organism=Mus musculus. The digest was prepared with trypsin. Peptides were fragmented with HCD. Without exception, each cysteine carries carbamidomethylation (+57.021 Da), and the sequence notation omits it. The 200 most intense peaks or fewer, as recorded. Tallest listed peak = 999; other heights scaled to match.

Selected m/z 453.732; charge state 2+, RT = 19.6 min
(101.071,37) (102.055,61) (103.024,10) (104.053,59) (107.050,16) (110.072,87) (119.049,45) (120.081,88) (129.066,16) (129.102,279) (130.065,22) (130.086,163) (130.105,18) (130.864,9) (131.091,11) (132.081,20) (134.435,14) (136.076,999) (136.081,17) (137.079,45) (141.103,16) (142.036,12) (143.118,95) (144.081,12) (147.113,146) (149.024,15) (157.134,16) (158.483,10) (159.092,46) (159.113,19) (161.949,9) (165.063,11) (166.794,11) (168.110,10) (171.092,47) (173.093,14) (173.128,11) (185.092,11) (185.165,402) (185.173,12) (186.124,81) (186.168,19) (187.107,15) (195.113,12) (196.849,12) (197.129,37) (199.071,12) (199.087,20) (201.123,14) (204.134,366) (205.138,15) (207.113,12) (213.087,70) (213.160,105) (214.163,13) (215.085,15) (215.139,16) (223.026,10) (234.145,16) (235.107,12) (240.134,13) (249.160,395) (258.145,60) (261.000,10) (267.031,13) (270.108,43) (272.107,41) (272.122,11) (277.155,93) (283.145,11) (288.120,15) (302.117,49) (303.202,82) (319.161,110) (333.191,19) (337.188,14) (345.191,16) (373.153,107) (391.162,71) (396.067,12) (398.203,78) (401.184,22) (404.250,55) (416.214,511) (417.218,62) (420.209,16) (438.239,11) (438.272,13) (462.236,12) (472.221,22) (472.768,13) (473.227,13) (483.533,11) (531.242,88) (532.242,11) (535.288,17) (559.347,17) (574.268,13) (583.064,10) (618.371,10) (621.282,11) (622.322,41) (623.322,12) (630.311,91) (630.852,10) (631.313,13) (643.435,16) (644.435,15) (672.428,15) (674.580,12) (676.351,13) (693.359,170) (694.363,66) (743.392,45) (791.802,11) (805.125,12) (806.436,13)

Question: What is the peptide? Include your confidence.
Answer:
#1 YLVDPDGK (near certain, 99%)

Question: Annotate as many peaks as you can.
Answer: 136.076: imm. Y; 416.214: y4; 185.165: int(LV-CO); 249.160: a2; 204.134: y2; 129.102: y1-H2O; 130.086: y1-NH3; 147.113: y1; 319.161: y3; 213.160: int(LV); 277.155: b2; 630.311: y6; 531.242: y5; 186.124: y2-H2O; 398.203: y4-H2O; 213.087: int(DP); 417.218: y4 13C; 743.392: y7; 137.079: imm. Y 13C; 270.108: int(PDG); 186.168: int(LV-CO) 13C; 130.105: y1-H2O 13C; 187.107: y2-NH3; 205.138: y2 13C; 631.313: y6 13C; 214.163: int(LV) 13C; 185.092: int(DP-CO); 131.091: y1-NH3 13C; 532.242: y5 13C

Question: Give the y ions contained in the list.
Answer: y1, y2, y3, y4, y5, y6 and y7.